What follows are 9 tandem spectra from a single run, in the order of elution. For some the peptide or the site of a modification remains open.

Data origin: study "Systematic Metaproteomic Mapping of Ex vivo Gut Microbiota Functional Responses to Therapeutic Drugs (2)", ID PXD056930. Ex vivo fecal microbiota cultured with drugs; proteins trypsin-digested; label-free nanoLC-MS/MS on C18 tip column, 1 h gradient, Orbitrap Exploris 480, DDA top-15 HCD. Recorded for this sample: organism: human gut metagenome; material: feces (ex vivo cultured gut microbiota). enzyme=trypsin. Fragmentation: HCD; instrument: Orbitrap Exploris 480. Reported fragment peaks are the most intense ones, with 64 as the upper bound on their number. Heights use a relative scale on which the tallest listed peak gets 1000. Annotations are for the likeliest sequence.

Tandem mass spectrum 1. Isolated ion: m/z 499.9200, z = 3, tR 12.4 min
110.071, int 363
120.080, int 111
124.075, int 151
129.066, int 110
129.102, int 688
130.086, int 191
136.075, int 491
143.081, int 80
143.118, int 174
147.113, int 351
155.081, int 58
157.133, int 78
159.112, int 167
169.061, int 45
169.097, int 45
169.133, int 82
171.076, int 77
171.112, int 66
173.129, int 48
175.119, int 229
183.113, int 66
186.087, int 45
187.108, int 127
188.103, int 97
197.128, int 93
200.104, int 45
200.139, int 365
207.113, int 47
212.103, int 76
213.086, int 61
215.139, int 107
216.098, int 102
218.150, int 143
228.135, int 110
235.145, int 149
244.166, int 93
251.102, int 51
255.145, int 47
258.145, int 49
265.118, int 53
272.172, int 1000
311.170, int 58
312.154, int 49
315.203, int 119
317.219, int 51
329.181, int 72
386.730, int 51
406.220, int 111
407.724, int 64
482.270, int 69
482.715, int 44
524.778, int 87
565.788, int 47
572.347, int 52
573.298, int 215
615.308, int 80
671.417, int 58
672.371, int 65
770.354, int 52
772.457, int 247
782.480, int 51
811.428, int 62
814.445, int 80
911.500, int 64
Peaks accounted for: -
Peptide matches: unknown
Observed mass: 1496.738 Da

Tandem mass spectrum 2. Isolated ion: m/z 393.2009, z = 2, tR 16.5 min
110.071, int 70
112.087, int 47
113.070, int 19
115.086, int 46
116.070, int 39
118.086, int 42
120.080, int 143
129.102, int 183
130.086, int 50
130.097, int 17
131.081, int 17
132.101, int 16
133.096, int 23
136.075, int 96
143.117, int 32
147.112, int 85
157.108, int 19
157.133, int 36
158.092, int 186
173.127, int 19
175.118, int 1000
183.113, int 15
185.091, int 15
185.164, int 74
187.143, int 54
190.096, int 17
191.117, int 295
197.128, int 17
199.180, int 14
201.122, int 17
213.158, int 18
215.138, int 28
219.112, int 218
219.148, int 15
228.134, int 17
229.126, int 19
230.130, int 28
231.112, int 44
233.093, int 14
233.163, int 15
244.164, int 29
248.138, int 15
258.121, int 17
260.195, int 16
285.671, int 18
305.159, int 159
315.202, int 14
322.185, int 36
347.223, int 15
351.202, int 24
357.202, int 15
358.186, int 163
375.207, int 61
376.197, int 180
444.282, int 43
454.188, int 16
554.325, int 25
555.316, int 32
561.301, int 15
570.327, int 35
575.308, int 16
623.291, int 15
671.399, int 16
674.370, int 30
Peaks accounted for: -
Peptide matches: none found
Observed mass: 784.387 Da

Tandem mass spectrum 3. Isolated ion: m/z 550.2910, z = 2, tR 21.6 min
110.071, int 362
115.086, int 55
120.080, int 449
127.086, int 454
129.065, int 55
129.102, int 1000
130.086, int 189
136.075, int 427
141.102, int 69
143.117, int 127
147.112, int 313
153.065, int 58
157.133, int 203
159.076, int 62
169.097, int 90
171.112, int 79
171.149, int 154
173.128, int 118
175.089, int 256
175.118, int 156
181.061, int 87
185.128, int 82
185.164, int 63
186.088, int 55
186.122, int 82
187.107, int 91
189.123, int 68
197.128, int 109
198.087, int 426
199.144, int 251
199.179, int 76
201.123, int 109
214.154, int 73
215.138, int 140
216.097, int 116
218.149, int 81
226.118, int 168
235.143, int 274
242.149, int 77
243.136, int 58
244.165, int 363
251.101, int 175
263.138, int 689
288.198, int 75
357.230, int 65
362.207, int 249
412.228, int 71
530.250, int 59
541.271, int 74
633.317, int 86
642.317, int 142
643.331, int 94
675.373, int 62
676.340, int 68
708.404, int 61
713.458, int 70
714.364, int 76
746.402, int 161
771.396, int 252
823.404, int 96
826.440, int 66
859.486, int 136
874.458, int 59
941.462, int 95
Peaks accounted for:
129.102,y1-H2O
130.086,y1-NH3
147.112,y1
198.087,b3-H2O
216.097,b3
244.165,y2
530.250,y5
771.396,y8
Peptide matches:
* GSALGALNGDPK	high
Modified residues: none; Theoretical neutral mass: 1098.5669 Da; Mass error: +0.5 ppm; Share of listed intensity explained: 26%; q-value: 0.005; Observed mass: 1098.567 Da; Residues whose order the peaks leave open: G1-A3, G5-L7, N8-D10

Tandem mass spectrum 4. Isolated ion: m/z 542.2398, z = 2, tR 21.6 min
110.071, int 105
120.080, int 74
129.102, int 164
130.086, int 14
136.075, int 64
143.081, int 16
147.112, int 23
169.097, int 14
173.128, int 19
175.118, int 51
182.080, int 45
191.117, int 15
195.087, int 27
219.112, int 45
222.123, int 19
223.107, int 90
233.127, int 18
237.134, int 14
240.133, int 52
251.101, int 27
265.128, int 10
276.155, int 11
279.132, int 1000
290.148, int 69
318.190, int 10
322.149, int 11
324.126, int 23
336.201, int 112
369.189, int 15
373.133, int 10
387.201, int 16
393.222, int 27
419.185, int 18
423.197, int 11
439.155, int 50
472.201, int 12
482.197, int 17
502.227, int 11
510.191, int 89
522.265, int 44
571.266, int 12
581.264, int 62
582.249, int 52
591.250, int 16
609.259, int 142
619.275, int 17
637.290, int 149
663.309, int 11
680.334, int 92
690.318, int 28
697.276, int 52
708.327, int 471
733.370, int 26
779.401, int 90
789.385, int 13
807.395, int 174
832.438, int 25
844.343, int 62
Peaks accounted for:
120.080,imm. F
136.075,imm. Y
175.118,y1
222.123,b2-H2O
223.107,b2-NH3
240.133,b2
290.148,y2
369.189,b3-H2O
387.201,b3
419.185,y3
502.227,b4
582.249,y4
697.276,y5
844.343,y6
Peptide matches:
* [Gln->pyro-Glu]-QKFDYEDR	high
Modified residues: cyclisation to pyroglutamate on the N-terminus; Theoretical neutral mass: 1082.4669 Da; Mass error: -1.7 ppm; Share of listed intensity explained: 16%; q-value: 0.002; Observed mass: 1082.465 Da; Residues whose order the peaks leave open: Q1-K2

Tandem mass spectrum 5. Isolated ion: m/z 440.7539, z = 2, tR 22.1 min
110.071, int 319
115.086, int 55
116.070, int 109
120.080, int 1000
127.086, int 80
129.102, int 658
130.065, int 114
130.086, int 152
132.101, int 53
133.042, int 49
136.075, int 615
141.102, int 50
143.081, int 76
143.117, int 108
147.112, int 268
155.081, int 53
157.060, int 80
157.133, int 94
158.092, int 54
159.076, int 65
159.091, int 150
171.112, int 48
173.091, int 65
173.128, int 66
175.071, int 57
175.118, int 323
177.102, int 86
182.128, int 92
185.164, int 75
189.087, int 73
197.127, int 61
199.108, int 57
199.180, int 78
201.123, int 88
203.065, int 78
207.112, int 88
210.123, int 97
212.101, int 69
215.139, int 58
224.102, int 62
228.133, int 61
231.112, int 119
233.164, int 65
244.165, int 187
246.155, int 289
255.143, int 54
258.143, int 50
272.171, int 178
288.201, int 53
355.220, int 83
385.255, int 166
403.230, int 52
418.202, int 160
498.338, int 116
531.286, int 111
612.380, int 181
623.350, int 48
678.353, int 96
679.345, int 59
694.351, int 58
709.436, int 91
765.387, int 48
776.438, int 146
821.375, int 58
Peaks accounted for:
158.092,y1-NH3
175.118,y1
255.143,y2-NH3
272.171,y2
355.220,y6^2
385.255,y3
498.338,y4
612.380,y5
709.436,y6
Peptide matches:
* NGPNILPR	high
Modified residues: none; Theoretical neutral mass: 879.4926 Da; Mass error: +0.7 ppm; Share of listed intensity explained: 15%; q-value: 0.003; Observed mass: 879.493 Da; Residues whose order the peaks leave open: N1-G2

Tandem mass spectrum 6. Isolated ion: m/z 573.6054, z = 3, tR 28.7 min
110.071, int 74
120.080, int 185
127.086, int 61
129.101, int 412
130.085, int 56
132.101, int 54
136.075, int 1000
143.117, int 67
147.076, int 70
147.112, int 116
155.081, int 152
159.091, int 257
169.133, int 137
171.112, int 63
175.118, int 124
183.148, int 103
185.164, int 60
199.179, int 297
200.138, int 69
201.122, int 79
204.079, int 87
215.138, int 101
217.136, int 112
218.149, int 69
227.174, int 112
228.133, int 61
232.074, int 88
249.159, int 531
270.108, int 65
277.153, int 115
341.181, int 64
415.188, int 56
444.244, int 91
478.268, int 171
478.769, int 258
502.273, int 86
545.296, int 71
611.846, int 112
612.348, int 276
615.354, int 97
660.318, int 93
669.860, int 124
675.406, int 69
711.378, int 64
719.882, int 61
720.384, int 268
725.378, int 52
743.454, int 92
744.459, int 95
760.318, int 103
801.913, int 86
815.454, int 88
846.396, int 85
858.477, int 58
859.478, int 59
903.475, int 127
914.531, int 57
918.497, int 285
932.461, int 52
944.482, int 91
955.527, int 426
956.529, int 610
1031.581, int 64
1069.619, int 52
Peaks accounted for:
110.071,imm. H
129.101,y1-H2O
130.085,y1-NH3
136.075,imm. Y
147.112,y1
155.081,b2-H2O
159.091,imm. W
200.138,y2-H2O
201.122,y2-NH3
218.149,y2
415.188,y7-NH3^2
444.244,y4
545.296,y5
660.318,y6
760.318,b7
846.396,y7
Peptide matches:
* ATHYTEGIWDTPEAK	very high
Modified residues: none; Theoretical neutral mass: 1717.7948 Da; Mass error: -0.2 ppm; Share of listed intensity explained: 30%; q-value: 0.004; Observed mass: 1717.794 Da; Residues whose order the peaks leave open: A1-G7, P12-E13

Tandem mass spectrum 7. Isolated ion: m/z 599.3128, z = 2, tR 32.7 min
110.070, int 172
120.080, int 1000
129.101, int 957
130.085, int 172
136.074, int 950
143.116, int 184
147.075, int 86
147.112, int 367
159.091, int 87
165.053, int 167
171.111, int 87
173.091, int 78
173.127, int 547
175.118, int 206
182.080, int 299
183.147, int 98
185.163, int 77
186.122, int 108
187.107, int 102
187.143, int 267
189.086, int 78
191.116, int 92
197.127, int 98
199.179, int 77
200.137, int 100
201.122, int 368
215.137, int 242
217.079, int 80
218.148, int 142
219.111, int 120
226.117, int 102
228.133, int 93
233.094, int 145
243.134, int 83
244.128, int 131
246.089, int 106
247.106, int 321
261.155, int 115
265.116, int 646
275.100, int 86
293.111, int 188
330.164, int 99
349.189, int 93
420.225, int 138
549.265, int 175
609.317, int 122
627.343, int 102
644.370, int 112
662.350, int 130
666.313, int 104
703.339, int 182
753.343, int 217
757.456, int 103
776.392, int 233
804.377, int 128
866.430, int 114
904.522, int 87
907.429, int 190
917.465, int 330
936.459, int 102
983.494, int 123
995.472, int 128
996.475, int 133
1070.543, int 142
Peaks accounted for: -
Peptide matches: unassigned
Observed mass: 1196.611 Da

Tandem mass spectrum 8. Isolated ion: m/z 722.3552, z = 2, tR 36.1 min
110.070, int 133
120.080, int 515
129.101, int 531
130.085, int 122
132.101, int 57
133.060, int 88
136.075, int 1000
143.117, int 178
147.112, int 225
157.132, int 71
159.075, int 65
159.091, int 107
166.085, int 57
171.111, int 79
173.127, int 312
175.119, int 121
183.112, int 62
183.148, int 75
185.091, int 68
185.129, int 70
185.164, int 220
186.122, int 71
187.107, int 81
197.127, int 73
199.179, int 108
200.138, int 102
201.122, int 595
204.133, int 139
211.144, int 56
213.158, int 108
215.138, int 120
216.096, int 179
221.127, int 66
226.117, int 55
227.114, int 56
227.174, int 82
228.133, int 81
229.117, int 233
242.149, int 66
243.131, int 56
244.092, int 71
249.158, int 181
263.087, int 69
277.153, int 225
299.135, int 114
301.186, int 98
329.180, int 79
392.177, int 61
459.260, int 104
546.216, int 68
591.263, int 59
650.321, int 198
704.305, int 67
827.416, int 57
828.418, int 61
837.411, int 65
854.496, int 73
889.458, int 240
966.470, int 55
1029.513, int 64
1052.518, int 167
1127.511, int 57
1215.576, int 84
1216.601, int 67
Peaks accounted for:
129.101,y1-H2O
130.085,y1-NH3
136.075,imm. Y
147.112,y1
201.122,a2
216.096,SGA internal
229.117,b2
242.149,GAI internal
329.180,SGAI internal
392.177,b3
889.458,y9
1052.518,y10
1215.576,y11
Peptide matches:
* DIYYGSGAIDELK	moderate
Observed mass: 1442.696 Da

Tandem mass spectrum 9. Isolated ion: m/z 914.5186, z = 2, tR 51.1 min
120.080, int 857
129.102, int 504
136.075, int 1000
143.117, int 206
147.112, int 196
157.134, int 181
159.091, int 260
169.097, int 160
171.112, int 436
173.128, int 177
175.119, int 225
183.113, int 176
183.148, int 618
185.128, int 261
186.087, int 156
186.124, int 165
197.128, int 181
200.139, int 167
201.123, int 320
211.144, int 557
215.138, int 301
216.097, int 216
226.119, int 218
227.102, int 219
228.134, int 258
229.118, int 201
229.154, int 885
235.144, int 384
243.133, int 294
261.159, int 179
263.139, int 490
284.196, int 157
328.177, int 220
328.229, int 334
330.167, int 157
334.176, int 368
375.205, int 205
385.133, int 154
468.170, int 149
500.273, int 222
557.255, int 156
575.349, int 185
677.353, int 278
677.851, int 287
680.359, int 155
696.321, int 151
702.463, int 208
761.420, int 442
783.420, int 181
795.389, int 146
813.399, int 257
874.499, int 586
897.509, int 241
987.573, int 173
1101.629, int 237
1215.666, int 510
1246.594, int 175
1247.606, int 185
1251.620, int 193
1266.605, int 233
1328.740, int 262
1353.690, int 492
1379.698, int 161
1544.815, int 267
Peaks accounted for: -
Peptide matches: no confident match
Observed mass: 1827.023 Da